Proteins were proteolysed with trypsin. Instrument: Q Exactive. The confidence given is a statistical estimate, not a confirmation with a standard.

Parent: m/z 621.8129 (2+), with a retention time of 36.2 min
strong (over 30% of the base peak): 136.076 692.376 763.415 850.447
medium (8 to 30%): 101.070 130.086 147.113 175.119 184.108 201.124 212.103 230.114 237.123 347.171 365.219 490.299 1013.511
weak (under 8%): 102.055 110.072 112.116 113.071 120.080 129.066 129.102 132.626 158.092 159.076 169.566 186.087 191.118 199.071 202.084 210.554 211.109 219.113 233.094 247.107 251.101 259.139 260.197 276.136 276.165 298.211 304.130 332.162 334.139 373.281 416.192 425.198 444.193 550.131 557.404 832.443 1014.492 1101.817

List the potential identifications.
  AGTYSAAMTLTR	0.99

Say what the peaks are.
101.070	a2
129.066	b2
136.076	Y immonium
158.092	y1-NH3
159.076	internal GT
175.119	y1
212.103	b3-H2O
230.114	b3
233.094	internal MT
251.101	internal YS
259.139	y2-NH3
276.165	y2
304.130	internal AMT
490.299	y4
692.376	y6
763.415	y7
832.443	y8-H2O
850.447	y8
1013.511	y9

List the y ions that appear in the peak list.
y1, y2, y4, y6, y7, y8 and y9.